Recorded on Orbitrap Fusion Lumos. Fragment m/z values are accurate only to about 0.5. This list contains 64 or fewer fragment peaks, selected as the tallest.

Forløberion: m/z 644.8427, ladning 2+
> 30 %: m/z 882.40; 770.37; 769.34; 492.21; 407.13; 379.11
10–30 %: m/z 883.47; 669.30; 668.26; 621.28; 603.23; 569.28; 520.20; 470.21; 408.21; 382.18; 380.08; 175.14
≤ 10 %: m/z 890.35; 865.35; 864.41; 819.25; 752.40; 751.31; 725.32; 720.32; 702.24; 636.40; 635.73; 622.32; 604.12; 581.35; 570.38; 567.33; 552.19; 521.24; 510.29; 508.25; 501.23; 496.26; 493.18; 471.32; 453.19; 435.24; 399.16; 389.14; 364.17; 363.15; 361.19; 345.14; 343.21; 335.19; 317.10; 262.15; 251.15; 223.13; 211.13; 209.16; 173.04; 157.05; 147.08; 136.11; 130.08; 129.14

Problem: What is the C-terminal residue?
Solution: The residue is arginine (R).

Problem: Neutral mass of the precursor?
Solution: 1287.671 Da; that is (m/z − 1.00728) times 2.

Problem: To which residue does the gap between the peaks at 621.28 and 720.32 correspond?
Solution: The distance between the peaks is 99.04, which fits the residue mass of valine (V), 99.07.

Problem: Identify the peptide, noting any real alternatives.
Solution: [-17.0265]-QGTHITVVAHSR (near certain, 99%)

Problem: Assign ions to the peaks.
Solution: 157.05 y1-H2O, 175.14 y1, 262.15 y2, 379.11 a4, 382.18 y3-NH3, 389.14 b4-H2O, 399.16 y3, 407.13 b4, 408.21 b4 iso1, 453.19 y4-NH3, 470.21 y4, 471.32 y4 iso1, 492.21 a5, 510.29 y9 2+, 520.20 b5, 521.24 b5 iso1, 569.28 y5, 570.38 y5 iso1, 603.23 b6-H2O, 604.12 b6-H2O iso1, 621.28 b6, 622.32 b6 iso1, 668.26 y6, 669.30 y6 iso1, 702.24 b7-H2O, 720.32 b7, 751.31 y7-H2O, 752.40 y7-NH3, 769.34 y7, 770.37 y7 iso1, 864.41 y8-H2O, 882.40 y8, 883.47 y8 iso1, 890.35 b9

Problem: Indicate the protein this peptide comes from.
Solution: Pyruvate dehydrogenase E1 component subunit beta, mitochondrial (Pdhb, Q9D051), residues 233 to 244.

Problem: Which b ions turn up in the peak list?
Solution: b4, b5, b6, b7 and b9.

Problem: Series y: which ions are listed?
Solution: y1, y2, y3, y4, y5, y6, y7, y8 and y9.

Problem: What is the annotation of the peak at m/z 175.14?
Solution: The ion y1 accounts for m/z 175.14: the last residue (R), charge 1+.